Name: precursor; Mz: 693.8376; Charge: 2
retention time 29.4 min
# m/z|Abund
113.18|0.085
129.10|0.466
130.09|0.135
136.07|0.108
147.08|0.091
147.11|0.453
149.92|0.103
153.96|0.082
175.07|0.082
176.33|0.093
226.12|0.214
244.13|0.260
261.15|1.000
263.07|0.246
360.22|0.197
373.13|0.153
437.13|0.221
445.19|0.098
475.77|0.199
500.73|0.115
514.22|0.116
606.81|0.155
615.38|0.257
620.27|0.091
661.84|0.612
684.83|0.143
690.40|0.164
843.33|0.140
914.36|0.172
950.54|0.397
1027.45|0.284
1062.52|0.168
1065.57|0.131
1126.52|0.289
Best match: SSM(+15.99)DPTHAALVNK, very high
Precursor error: -0.2 ppm
Matched intensity: 85%
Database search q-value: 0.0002
Peak identities:
129.10 → y1-H2O
130.09 → y1-NH3
147.08 → a2
147.11 → y1
175.07 → b2
244.13 → y2-NH3
261.15 → y2
263.07 → internal-M(+15.99)D
360.22 → y3
373.13 → b4-CH4SO
437.13 → b4
475.77 → y9^2+
514.22 → b10^2+
606.81 → y11^2+
615.38 → y6
661.84 → parent-CH4SO^2+
684.83 → parent-H2O^2+
843.33 → b8
914.36 → b9
950.54 → y9
1027.45 → b10
1062.52 → b11-CH4SO
1065.57 → y10
1126.52 → b11

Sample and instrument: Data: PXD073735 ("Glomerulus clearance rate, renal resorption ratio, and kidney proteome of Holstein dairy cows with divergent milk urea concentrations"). In terms of species, the sample is from Bos taurus. Sample details: strain: German Holstein; material: kidney cortex and medulla; medium: total mixed ration, 15% crude protein. Enzyme used for proteolysis: trypsin. MS used: Q Exactive HF.